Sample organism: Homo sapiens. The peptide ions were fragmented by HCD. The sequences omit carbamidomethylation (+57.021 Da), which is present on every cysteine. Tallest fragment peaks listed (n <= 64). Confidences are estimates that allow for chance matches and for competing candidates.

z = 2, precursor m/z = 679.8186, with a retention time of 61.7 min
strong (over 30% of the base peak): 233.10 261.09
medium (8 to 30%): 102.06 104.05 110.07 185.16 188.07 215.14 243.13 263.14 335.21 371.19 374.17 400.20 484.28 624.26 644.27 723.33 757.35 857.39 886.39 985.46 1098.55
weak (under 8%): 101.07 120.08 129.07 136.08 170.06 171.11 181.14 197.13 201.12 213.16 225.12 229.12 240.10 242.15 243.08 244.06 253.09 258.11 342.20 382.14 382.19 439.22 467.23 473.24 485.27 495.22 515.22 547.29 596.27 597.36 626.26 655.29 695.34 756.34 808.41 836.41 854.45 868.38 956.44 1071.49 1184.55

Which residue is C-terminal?
It is phenylalanine (F).

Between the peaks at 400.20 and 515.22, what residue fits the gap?
A gap of 115.02 fits aspartate (D), residue mass 115.03.

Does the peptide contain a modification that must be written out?
None to report.

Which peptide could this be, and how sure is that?
- MEIVELEDHPF (confidence 99%)

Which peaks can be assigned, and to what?
102.06 (imm(E)); 104.05 (imm(M)); 110.07 (imm(H)); 120.08 (imm(F)); 185.16 (internal IV-CO); 201.12 (internal VE-CO); 213.16 (internal IV); 215.14 (internal EI-CO); 225.12 (internal EI-H2O); 229.12 (internal VE); 233.10 (a2+); 243.08 (b2-H2O+); 243.13 (internal EI); 253.09 (internal DH); 261.09 (b2+); 263.14 (y2+); 342.20 (internal EIV); 374.17 (b3+); 382.14 (internal EDH); 382.19 (y3-H2O+); 400.20 (y3+); 473.24 (b4+); 495.22 (internal LEDH); 515.22 (y4+); 626.26 (y5-H2O+); 644.27 (y5+); 757.35 (y6+); 868.38 (y7-H2O+); 886.39 (y7+); 985.46 (y8+); 1098.55 (y9+)